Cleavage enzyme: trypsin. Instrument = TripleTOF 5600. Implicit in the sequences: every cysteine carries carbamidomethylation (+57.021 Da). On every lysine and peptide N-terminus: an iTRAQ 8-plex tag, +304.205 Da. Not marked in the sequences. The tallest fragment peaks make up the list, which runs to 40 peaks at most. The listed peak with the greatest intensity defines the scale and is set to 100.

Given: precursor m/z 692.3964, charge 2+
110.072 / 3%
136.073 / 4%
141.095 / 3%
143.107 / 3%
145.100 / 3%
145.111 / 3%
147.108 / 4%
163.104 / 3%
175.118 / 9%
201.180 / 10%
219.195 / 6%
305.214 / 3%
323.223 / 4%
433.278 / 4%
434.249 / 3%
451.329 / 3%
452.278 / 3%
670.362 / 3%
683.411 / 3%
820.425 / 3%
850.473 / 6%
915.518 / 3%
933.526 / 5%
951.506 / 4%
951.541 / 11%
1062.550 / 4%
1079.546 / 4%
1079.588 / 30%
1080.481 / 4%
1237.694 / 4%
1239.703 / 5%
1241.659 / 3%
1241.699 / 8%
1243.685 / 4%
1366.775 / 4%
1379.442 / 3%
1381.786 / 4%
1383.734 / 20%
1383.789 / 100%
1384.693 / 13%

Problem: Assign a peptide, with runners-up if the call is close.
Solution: QTGQTIYIR - confident

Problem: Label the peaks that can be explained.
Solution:
136.073 imm. Y
175.118 y1+
305.214 intact tag
433.278 b1+
850.473 y7+
915.518 b6-H2O+
933.526 b6+
951.541 y8+
1383.789 p+

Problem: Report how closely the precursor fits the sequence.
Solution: The calculated m/z is 692.3985, so the error is -3.0 ppm.

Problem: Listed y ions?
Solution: y1, y7 and y8.